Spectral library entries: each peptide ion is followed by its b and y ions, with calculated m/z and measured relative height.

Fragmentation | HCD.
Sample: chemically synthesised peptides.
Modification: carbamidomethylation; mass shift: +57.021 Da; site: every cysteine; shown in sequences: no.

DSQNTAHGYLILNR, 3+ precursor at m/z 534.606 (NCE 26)
175.119[2] y1
203.066[20] b2
258.169[8] y4 2+
289.162[8] y2
402.246[45] y3
493.283[23] y8 2+
515.330[37] y4
528.801[14] y9 2+
579.325[26] y10 2+
636.346[100] y11 2+
700.376[46] y12 2+
743.892[5] y13 2+
791.477[5] y6
848.499[23] y7
974.396[8] b9
985.558[6] y8
1087.480[8] b10

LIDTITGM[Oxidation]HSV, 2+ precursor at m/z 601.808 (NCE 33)
118.086[7] y1
205.118[5] y2
227.175[65] b2
342.177[47] y3
342.202[13] b3
431.210[5] y8 2+
443.250[25] b4
489.213[9] y4
546.234[34] y5
647.282[85] y6
760.366[25] y7
861.413[31] y8
976.440[100] y9
1089.525[10] y10

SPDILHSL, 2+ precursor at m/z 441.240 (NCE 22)
132.102[32] y1
185.092[29] b2
219.134[10] y2
300.119[16] b3
332.177[19] b6 2+
356.193[12] y3
375.693[16] b7 2+
397.724[100] y7 2+
413.203[11] b4
469.277[21] y4
582.361[15] y5
663.346[10] b6
697.388[58] y6

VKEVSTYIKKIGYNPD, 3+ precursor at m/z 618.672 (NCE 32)
134.045[5] y1
228.171[8] b2
231.098[100] y2
345.140[4] y3
357.213[10] b3
456.282[3] b4
644.361[2] b6
699.867[5] y12 2+
749.401[5] y13 2+
755.437[7] b13 2+
806.404[7] y7
807.425[5] b7
812.459[12] b14 2+
813.922[24] y14 2+
877.970[10] y15 2+
934.499[6] y8
1047.583[3] y9

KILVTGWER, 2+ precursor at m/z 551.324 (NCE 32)
175.119[10] y1
242.186[10] b2
355.270[7] b3
454.339[4] b4
490.241[2] y3
547.262[12] y4
555.386[1] b5
648.310[38] y5
747.378[38] y6
860.462[100] y7
973.547[33] y8

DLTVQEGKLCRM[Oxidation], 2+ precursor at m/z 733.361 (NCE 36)
166.053[28] y1
229.118[92] b2
322.154[7] y2
330.166[100] b3
390.696[3] y6 2+
429.234[8] b4
455.218[3] y7 2+
482.185[18] y3
519.247[12] y8 2+
557.293[4] b5
568.781[15] y9 2+
595.269[22] y4
619.305[15] y10 2+
650.838[3] b11 2+
675.847[4] y11 2+
686.336[3] b6
780.385[35] y6
909.428[29] y7
1037.487[29] y8
1136.555[8] y9
1237.603[3] y10

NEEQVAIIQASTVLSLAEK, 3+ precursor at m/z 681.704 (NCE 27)
147.113[10] y1
244.093[29] b2
347.193[15] y3
373.135[10] b3
460.277[10] y4
501.194[17] b4
547.309[40] y5
600.262[31] b5
660.393[58] y6
671.299[46] b6
759.461[31] y7
784.384[100] b7
860.509[33] y8
897.468[23] b8
947.541[65] y9
1018.578[73] y10
1025.526[10] b9
1146.636[42] y11

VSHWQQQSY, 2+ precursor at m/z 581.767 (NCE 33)
182.081[100] y1
187.108[7] b2
269.113[70] y2
319.656[8] b5 2+
324.167[55] b3
383.685[30] b6 2+
397.172[3] y3
447.714[6] b7 2+
491.230[4] b8 2+
510.246[34] b4
525.230[1] y4
638.305[47] b5
766.363[36] b6
894.422[16] b7
981.454[4] b8